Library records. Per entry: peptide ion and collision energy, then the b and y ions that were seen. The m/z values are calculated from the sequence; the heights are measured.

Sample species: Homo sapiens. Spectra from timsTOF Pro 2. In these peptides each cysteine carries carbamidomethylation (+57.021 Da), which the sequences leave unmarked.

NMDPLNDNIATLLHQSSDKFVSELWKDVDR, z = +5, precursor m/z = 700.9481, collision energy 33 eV
246.091;43% "b2"
361.118;17% "b3"
389.214;71% "y3"
409.711;43% "y6++"
458.170;83% "b4"
466.253;71% "y7++"
504.241;32% "y4"
574.291;87% "y9++"
623.825;89% "y10++"
632.336;68% "y5"
685.297;84% "b6"
697.359;35% "y11++"
761.407;36% "y12++"
818.416;16% "y6"
914.367;54% "b8"
931.500;22% "y7"
1038.511;100% "y17++"
1060.542;19% "y8"
1095.053;32% "y18++"
1147.574;54% "y9"
1151.595;41% "y19++"
1237.637;46% "y21++"
1246.643;73% "y10"
1393.711;16% "y11"
1408.714;17% "y24++"

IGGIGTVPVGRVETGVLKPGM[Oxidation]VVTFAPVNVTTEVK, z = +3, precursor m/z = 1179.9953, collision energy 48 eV
246.181;77% "y2"
476.271;100% "y4"
577.319;21% "y5"
598.356;43% "b7"
902.979;32% "y17++"
944.554;23% "b20++"
1305.705;28% "y12"
1404.773;26% "y13"
1431.799;57% "b29++"
1531.857;28% "b31++"

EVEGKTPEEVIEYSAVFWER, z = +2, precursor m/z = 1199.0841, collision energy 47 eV
490.241;84% "y3"
543.277;40% "b5"
644.325;92% "b6"
807.415;96% "y6"
894.447;100% "y7"

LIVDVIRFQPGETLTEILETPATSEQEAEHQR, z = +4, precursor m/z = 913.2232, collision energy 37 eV
227.175;41% "b2"
303.178;41% "y2"
326.244;76% "b3"
385.183;31% "y6++"
440.236;33% "y3"
441.271;33% "b4"
478.800;64% "b8++"
540.339;73% "b5"
542.829;28% "b9++"
569.279;100% "y4"
607.773;28% "y10++"
684.388;34% "b12++"
691.818;62% "y12++"
734.912;43% "b13++"
742.342;63% "y13++"
791.454;29% "b14++"
806.864;26% "y14++"
809.524;26% "b7"
841.977;31% "b15++"
863.406;77% "y15++"
897.417;44% "y7"
906.499;27% "b16++"
919.948;77% "y16++"
956.593;24% "b8"
963.041;23% "b17++"
984.469;63% "y17++"
1034.993;44% "y18++"
1084.651;94% "b9"
1091.535;87% "y19++"
1113.492;62% "y9"
1142.059;40% "y20++"
1206.580;86% "y21++"
1214.540;29% "y10"
1235.091;33% "y22++"
1283.617;12% "y23++"
1367.768;13% "b12"
1382.630;14% "y12"
1468.816;66% "b13"
1483.677;41% "y13"

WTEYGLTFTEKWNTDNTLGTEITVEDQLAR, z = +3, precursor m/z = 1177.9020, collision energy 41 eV
417.177;36% "b3"
487.299;42% "y4"
602.326;36% "y5"
722.886;83% "y13++"
731.368;32% "y6"
750.346;100% "b6"
830.431;77% "y15++"
830.437;35% "y7"
931.484;35% "y8"
1044.471;62% "b17++"
1101.013;41% "b18++"
1180.047;58% "b20++"
1217.098;17% "y21++"
1244.569;58% "b21++"
1267.622;62% "y22++"
1301.111;77% "b22++"
1331.680;33% "y12"
1341.156;33% "y23++"
1356.647;15% "b11"
1391.680;32% "y24++"
1444.764;33% "y13"
1476.733;15% "y26++"
1523.204;39% "b26++"
1545.812;35% "y14"
1656.769;21% "b13"

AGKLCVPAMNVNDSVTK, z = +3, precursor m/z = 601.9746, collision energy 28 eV
257.161;35% "b3"
363.702;51% "b7++"
370.245;28% "b4"
399.221;72% "b8++"
434.261;39% "y4"
504.245;93% "y9++"
521.762;70% "b10++"
530.276;100% "b5"
549.288;28% "y5"
571.296;15% "b11++"
588.290;43% "y11++"
629.344;72% "b6"
663.331;66% "y6"
726.397;42% "b7"
762.399;41% "y7"
778.882;57% "b15++"
797.434;77% "b8"
876.442;18% "y8"
928.474;14% "b9"
1007.483;34% "y9"
1042.517;30% "b10"
1078.520;42% "y10"
1175.573;73% "y11"
1255.629;72% "b12"

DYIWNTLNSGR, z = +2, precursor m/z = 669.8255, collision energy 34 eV
279.098;72% "b2"
319.172;13% "y3"
392.182;23% "b3"
433.215;11% "y4"
546.299;38% "y5"
578.261;22% "b4"
647.347;28% "y6"
692.304;12% "b5"
761.390;100% "y7"
793.352;6% "b6"
906.436;9% "b7"
947.469;59% "y8"
1060.553;5% "y9"

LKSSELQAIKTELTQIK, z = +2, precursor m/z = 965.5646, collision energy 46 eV
260.197;53% "y2"
388.255;100% "y3"
489.303;32% "y4"
545.293;24% "b5"
658.377;51% "b6"
731.430;34% "y6"
786.436;49% "b7"
832.477;38% "y7"
857.473;22% "b8"
960.572;26% "y8"
970.557;22% "b9"
1073.656;20% "y9"
1098.652;23% "b10"
1144.694;34% "y10"
1272.752;36% "y11"
1385.836;10% "y12"
1441.826;10% "b13"
1514.879;12% "y13"
1670.932;12% "b15"
1688.943;42% "y15"

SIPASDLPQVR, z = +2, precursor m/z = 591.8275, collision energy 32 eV
298.176;7% "b3"
456.245;31% "b5"
499.299;100% "y4"
612.383;89% "y5"
727.410;38% "y6"
814.442;78% "y7"
885.479;59% "y8"
982.532;82% "y9"